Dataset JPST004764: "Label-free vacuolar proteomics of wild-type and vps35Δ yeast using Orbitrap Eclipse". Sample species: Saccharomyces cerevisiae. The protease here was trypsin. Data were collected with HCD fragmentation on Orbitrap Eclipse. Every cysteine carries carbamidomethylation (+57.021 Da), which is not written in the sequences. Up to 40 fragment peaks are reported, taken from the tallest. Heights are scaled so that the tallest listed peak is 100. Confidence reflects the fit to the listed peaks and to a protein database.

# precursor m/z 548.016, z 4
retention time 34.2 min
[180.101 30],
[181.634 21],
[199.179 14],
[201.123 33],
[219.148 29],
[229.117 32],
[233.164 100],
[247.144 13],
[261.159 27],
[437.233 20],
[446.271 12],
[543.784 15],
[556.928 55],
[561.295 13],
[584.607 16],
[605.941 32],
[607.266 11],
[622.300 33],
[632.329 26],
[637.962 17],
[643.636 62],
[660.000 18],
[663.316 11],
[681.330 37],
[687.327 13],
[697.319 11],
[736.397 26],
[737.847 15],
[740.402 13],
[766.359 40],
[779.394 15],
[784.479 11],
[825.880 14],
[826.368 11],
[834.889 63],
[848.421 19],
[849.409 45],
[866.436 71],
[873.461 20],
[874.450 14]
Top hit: FLLM[Oxidation]HGTGDDNVHFQNSLK
ID confidence: near certain
Calculated mass: 2188.0371 Da
Explained intensity: 54%
Bond coverage: 10 of 18
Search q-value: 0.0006
Protein match: Dipeptidyl aminopeptidase B (DAP2, P18962)
Stretches of unproven order: G8-D10, N11-V12, F14-K19
Peak assignments:
[180.101 30] (?),
[181.634 21] (?),
[199.179 14] (?),
[201.123 33] (internal SL),
[219.148 29] (?),
[229.117 32] (?),
[233.164 100] (a2),
[247.144 13] (?),
[261.159 27] (b2),
[437.233 20] (y7++),
[446.271 12] (?),
[543.784 15] (y9++),
[556.928 55] (y15+++),
[561.295 13] (?),
[584.607 16] (?),
[605.941 32] (y16+++),
[607.266 11] (?),
[622.300 33] (?),
[632.329 26] (?),
[637.962 17] (?),
[643.636 62] (y17+++),
[660.000 18] (?),
[663.316 11] (?),
[681.330 37] (y18+++),
[687.327 13] (y12++),
[697.319 11] (?),
[736.397 26] (y6),
[737.847 15] (y13++),
[740.402 13] (?),
[766.359 40] (y14++),
[779.394 15] (?),
[784.479 11] (?),
[825.880 14] (y15-H2O++),
[826.368 11] (y15-NH3++),
[834.889 63] (y15++),
[848.421 19] (?),
[849.409 45] (?),
[866.436 71] (?),
[873.461 20] (y7),
[874.450 14] (?)